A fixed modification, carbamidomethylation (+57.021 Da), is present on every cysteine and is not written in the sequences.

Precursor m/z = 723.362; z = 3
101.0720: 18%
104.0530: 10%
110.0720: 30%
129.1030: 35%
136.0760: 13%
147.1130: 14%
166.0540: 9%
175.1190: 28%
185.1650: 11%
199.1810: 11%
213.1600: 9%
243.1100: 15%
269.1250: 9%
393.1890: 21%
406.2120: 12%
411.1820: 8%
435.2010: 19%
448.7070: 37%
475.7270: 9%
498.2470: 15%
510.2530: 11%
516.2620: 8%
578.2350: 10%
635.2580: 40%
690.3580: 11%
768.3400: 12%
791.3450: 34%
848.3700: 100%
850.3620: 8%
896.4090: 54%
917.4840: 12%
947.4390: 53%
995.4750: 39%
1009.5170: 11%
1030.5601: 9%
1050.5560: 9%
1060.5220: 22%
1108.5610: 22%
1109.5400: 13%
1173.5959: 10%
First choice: AMAHVGSNQVLIVGGVGCNER
ID confidence: near certain
Could also be: -
Chemical formula: C89H150N30O29S2
Matched intensity: 71%
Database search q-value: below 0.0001
Species: Neurospora crassa
Neutral mass: 2167.064 Da
Order not fixed by the main ion series: A1-H4, G6-N8, G15-V16, C18-E20
Labelled peaks:
- y1, 175.1190
- y4, 578.2350
- y5, 635.2580
- y7, 791.3450
- y8, 848.3700
- y9, 947.4390
- y10, 1060.5220
- y11, 1173.5959
- b4, 411.1820
- b5, 510.2530
- b8, 768.3400
- b9, 896.4090
- b9 2+, 448.7070
- b10, 995.4750
- b10 2+, 498.2470
- b11, 1108.5610
- VL-CO internal, 185.1650
- VL internal, 213.1600
- NQ internal, 243.1100
- immonium Q, 101.0720
- immonium M, 104.0530
- immonium H, 110.0720

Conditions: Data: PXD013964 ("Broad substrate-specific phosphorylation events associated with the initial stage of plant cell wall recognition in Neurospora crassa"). This one is from Neurospora crassa. The enzyme used for digestion was trypsin. The instrument used was Q Exactive.